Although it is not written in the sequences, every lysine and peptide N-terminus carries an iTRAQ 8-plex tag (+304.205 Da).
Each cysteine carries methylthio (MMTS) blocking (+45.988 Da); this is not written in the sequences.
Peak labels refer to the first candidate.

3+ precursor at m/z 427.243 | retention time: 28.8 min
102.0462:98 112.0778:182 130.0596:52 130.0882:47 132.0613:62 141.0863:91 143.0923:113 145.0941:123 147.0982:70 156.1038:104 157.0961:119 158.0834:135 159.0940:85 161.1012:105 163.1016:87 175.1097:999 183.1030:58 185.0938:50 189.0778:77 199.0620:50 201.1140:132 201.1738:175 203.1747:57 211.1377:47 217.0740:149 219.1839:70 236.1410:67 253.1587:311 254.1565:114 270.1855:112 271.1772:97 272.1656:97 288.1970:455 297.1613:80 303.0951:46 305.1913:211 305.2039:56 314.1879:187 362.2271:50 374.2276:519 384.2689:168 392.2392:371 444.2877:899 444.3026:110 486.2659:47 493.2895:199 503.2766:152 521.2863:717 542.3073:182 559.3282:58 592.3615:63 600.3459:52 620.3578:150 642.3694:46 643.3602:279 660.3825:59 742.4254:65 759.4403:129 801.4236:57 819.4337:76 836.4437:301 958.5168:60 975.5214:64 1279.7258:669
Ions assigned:
* 444.30 = y(3) +LRR
* 559.33 = y(4) +D
* 660.38 = y(5) +T
* 759.44 = y(6) +V
* 392.24 = b(1) +S
* 521.29 = b(2) +E
* 620.36 = b(3) +V
* 836.44 = b(5) +TD
* 314.19 = y(2)-17
* 542.31 = y(4)-17
* 642.37 = y(5)-18
* 643.36 = y(5)-17
* 742.43 = y(6)-17
* 503.28 = b(2)-18
* 493.29 = a(2)
* 592.36 = a(3)
* 1279.73 = parent
* 486.27 = int TDLR
Sequences that fit:
1. SEVTDLRR	0.90
Modified residues: only the fixed ones; Formula: C46[13C]7H94N17[15N]O18; Monoisotopic mass: 1278.7199 Da; Explained intensity: 35%; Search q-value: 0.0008; Stretches of unproven order: L6-R8

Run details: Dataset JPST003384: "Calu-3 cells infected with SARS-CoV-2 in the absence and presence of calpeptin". The biological source of the sample is Homo sapiens. Recorded for this sample: strain: Calu-3; material: cells. The peptides come from proteins digested with trypsin. Tandem mass spectra were obtained on TripleTOF 5600.